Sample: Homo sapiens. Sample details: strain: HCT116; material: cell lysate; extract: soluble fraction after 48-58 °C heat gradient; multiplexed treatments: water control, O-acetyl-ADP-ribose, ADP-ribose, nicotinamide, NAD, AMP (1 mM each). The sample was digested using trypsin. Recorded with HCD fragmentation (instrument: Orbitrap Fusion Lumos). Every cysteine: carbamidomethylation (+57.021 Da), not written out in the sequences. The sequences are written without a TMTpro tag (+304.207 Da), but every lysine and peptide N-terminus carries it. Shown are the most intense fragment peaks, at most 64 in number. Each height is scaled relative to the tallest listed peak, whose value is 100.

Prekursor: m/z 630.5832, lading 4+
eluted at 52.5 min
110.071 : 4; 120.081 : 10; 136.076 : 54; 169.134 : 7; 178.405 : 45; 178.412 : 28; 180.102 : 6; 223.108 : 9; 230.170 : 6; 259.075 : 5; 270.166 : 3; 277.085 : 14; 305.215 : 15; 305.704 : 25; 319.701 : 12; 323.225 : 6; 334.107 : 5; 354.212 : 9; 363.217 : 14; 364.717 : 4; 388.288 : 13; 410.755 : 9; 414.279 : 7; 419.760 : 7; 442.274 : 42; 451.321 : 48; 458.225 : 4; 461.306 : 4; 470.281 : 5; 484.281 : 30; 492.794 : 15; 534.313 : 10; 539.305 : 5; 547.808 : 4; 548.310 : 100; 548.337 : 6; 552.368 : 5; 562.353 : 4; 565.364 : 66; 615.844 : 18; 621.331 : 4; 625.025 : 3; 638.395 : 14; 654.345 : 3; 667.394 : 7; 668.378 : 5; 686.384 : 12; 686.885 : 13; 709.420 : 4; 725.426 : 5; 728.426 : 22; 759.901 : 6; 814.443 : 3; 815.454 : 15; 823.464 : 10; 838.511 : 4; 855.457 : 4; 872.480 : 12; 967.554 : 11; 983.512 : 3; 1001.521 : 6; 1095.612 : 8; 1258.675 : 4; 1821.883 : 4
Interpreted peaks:
451.321 → y1
565.364 → y2
728.426 → y3
364.717 → y3++
815.454 → y4
872.480 → y5
1001.521 → y6
442.274 → b1
270.166 → b2++
638.395 → b3
319.701 → b3++
725.426 → b4
363.217 → b4++
838.511 → b5
419.760 → b5++
967.554 → b6
484.281 → b6++
1095.612 → b7
548.310 → b7++
1258.675 → b8
686.384 → b9++
759.901 → b10++
548.337 → y2-NH3
855.457 → y5-NH3
983.512 → y6-H2O
354.212 → b4-H2O++
410.755 → b5-H2O++
539.305 → b7-H2O++
621.331 → b8-NH3++
414.279 → a1
259.075 → internal-M(+15.99)E-H2O
277.085 → internal-M(+15.99)E
334.107 → internal-M(+15.99)EG
458.225 → internal-SLEQ
654.345 → internal-PVSLEQ
110.071 → H immonium
136.076 → Y immonium
305.215 → cleaved tag
686.885 → b9++ M+1
Proposed peptides:
#1 HPVSLEQYLM(+15.99)EGSYNK - 0.99
Theoretical neutral mass: 2518.3023 Da
Error: +0.6 ppm
Matched intensity: 70%
Backbone bonds with an ion: 15 of 15
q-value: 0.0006
Species: Homo sapiens
Order taken from the database: none